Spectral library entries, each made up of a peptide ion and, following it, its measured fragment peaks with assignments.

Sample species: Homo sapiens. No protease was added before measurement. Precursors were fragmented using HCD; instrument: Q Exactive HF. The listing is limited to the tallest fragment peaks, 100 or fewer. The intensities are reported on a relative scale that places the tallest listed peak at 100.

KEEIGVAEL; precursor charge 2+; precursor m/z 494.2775
70.0665 28
72.0822 65 immonium V
74.0615 6
84.0458 14 immonium E-H2O
84.0822 24 immonium K-NH3
86.0979 100 immonium L/I
90.0565 3
101.0724 3
102.0564 28 immonium E
104.0543 3
110.0727 21
112.0884 8
115.0880 6
118.0877 9
120.0823 53
129.1037 16
130.0666 3
132.1033 57 y1
136.0771 15
143.0829 3
143.1194 8
155.1196 3
157.1354 4
159.0782 5
159.1144 6
171.1143 4
173.0940 9
173.1307 4
175.1208 8
177.0889 23
179.0945 5
185.1670 3
187.0733 4
187.1098 8
189.0888 3
191.0870 3
197.1304 10
201.0891 23
201.1256 3
207.0898 3
213.5802 5
217.0841 3
221.1307 3
229.1207 5
233.1673 5
235.0850 11
240.1368 3 b2-H2O
243.1364 27 y2-H2O
253.0956 13
258.1472 4 b2
261.1478 4 y2
281.0911 7
290.6848 3
312.1700 3
319.1324 4
328.1382 5
329.1982 13
357.1805 3 int(GVAE)
365.2016 7
379.7214 6
387.1922 3 b3
430.2450 13
457.7355 3
460.2021 3
466.4859 3
477.2337 3
477.4852 6
477.7352 4
484.7377 7
484.9900 5
489.2407 17
489.4915 19
500.2766 3 b4
503.7798 10
504.2819 11
517.3149 3
535.6172 8
535.9489 4
536.2860 3
555.3063 8
557.2987 7 b5
558.6233 3
558.9585 5
564.2927 8
564.6274 31
564.9616 17
565.2950 9
577.3160 3
577.8150 4
598.3726 14
628.3738 3 a6
656.3675 14 b6
659.3485 5
683.4612 8
711.4583 15
727.4044 9 b7
729.3951 4
782.5332 7
810.5263 5
856.4520 5 b8
ID confidence: near certain, 99%